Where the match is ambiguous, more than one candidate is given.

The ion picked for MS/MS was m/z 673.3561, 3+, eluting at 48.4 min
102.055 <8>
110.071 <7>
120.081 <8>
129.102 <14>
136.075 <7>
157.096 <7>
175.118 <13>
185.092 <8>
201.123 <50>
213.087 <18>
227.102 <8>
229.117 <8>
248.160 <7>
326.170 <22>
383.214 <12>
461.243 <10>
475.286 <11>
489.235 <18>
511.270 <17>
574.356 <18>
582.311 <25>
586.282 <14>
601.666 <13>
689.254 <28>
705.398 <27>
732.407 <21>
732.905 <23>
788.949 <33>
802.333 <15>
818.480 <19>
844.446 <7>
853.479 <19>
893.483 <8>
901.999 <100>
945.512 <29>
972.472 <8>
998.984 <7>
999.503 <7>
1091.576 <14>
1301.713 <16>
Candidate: DIPDIYPIGSEIMVQVTK
P(correct): 0.99
Elemental formula: C91H148N20O29S | Theoretical neutral mass: 2017.0442 Da | Backbone bonds with an ion: 9 of 17 | Species: Akkermansia muciniphila | Order not shown by the fragments: D1-I2, D4-Y6, P7-I8, G9-E11, Q15-V16, T17-K18
Ion assignments: {"immonium E": 102.055, "y1-H2O": 129.102, "immonium Y": 136.075, "a2": 201.123, "b2": 229.117, "y2": 248.160, "b3": 326.170, "y4": 475.286, "PDIY internal": 489.235, "y5": 574.356, "PDIYP internal": 586.282, "y6": 705.398, "y7": 818.480, "y10": 1091.576, "y12": 1301.713}
Apparently also in the isolation window: SPGSMDNISPEIVARIAEEIAQAHR (4+), giving y1 175.118, b2 185.092, y3 383.214, y4 511.270, y5 582.311, b7 689.254

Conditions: The sample derives from Akkermansia muciniphila ATCC BAA-835. Experimental condition: strain: MucT (ATCC BAA-835); material: cells; medium: basal medium; treatment: vehicle control; time: 12 h. The digestion used trypsin. Fragmentation: HCD; instrument: Orbitrap Exploris 480.